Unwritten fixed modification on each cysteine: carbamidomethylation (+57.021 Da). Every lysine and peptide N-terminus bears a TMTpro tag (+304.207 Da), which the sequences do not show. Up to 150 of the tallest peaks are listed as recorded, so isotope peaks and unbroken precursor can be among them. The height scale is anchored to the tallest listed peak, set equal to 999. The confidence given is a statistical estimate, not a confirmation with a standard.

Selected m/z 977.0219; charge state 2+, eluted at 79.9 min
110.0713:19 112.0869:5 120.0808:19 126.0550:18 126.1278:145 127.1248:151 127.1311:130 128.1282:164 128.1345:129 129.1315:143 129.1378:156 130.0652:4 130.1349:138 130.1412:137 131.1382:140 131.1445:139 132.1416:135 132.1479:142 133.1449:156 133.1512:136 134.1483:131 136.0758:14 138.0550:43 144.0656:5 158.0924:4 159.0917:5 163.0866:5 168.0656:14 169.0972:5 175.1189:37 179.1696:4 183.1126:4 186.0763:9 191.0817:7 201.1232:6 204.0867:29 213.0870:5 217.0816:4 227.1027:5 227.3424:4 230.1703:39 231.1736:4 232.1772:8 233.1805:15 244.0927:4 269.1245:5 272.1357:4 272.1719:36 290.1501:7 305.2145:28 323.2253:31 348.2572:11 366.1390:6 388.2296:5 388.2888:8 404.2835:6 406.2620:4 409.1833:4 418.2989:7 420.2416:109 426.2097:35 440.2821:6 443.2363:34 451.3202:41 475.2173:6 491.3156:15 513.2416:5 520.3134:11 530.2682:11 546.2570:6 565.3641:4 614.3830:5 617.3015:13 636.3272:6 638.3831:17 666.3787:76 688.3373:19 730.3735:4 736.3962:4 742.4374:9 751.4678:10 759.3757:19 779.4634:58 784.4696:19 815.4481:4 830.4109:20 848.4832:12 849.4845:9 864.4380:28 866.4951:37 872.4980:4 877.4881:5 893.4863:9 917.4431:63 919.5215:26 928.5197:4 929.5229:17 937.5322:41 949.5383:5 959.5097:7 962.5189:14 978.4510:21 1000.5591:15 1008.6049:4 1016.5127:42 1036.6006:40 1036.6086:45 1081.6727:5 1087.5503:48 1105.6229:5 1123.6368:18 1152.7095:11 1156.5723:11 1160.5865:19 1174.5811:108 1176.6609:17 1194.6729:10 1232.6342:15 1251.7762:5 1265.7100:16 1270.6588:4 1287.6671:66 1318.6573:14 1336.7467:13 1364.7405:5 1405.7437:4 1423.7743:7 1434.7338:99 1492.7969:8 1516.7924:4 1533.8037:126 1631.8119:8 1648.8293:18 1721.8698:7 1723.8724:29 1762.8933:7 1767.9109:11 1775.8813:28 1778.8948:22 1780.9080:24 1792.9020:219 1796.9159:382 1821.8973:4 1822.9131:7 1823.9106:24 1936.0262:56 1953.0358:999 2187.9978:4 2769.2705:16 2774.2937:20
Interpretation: DVFLSAVSAAASSPGNR
Certainty: 99%
PTMs: only the fixed ones
Share of listed intensity explained: 74%
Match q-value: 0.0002
Protein's organism: Rattus norvegicus
Measured neutral mass: 1952.029 Da
Order not shown by the fragments: P14-N16
Labelled peaks: 112.0869 (R-NH3 immonium) | 120.0808 (F immonium) | 126.1278 (tag reporter) | 127.1248 (tag reporter) | 127.1311 (tag reporter) | 128.1282 (tag reporter) | 128.1345 (tag reporter) | 129.1315 (tag reporter) | 129.1378 (tag reporter) | 130.1349 (tag reporter) | 130.1412 (tag reporter) | 131.1382 (tag reporter) | 131.1445 (tag reporter) | 132.1416 (tag reporter) | 132.1479 (tag reporter) | 133.1449 (tag reporter) | 133.1512 (tag reporter) | 134.1483 (tag reporter) | 158.0924 (y1-NH3) | 175.1189 (y1) | 269.1245 (internal PGN) | 272.1357 (y2-NH3) | 305.2145 (whole tag) | 420.2416 (b1) | 426.2097 (y4-NH3) | 443.2363 (y4) | 491.3156 (a2) | 513.2416 (y5-NH3) | 530.2682 (y5) | 617.3015 (y6) | 638.3831 (a3) | 666.3787 (b3) | 688.3373 (y7) | 751.4678 (a4) | 759.3757 (y8) | 779.4634 (b4) | 830.4109 (y9) | 848.4832 (b5-H2O) | 849.4845 (b5-H2O 13C) | 866.4951 (b5) | 917.4431 (y10) | 919.5215 (b6-H2O) | 937.5322 (b6) | 1008.6049 (a7) | 1016.5127 (y11) | 1036.6006 (b7) | 1087.5503 (y12) | 1105.6229 (b8-H2O) | 1123.6368 (b8) | 1156.5723 (y13-H2O) | 1174.5811 (y13) | 1176.6609 (b9-H2O) | 1194.6729 (b9) | 1265.7100 (b10) | 1287.6671 (y14) | 1336.7467 (b11) | 1423.7743 (b12) | 1434.7338 (y15) | 1492.7969 (b13-H2O) | 1533.8037 (y16) | 1953.0358 (parent)

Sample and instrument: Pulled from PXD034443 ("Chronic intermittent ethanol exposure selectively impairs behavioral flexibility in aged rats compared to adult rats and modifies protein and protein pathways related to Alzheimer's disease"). The sample comes from Rattus norvegicus. Recorded for this sample: material: hippocampus; time: young adult (8 weeks old at start); tmt mix: ethanol gavage and water gavage rats; fraction: 13. Proteolysis: trypsin. Spectra were acquired on Q Exactive HF.